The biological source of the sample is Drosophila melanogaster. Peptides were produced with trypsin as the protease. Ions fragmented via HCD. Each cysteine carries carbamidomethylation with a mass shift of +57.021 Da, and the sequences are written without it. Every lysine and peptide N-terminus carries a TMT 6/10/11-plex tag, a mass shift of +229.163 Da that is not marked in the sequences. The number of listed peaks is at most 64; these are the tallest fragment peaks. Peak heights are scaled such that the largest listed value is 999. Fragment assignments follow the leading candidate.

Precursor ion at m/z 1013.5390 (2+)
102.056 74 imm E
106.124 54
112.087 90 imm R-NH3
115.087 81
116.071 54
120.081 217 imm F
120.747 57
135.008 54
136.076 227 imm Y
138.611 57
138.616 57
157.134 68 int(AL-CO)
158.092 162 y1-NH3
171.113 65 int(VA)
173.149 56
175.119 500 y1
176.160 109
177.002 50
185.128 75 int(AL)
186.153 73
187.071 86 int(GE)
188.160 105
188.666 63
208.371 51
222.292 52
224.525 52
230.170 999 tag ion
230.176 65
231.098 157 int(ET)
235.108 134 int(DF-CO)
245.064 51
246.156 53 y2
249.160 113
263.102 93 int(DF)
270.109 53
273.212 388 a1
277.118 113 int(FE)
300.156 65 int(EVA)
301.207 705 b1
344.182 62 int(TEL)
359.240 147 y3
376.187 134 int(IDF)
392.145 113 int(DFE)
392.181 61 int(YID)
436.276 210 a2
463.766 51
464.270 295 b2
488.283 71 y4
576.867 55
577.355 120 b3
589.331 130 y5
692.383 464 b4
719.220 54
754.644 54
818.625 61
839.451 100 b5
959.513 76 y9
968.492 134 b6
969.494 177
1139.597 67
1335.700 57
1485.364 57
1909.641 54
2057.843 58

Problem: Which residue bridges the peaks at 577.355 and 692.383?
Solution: The difference is 115.028, which corresponds to aspartate (D), residue mass 115.027.

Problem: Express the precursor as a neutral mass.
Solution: 2025.063 Da, obtained as 2 × (m/z − 1.00728).

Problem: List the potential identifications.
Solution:
  AYIDFEVALGETELAR - high

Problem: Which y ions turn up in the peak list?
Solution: y1, y2, y3, y4, y5 and y9.

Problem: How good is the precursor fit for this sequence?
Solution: The error is +0.6 ppm relative to the theoretical m/z of 1013.5384.

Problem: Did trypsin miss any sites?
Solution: Zero.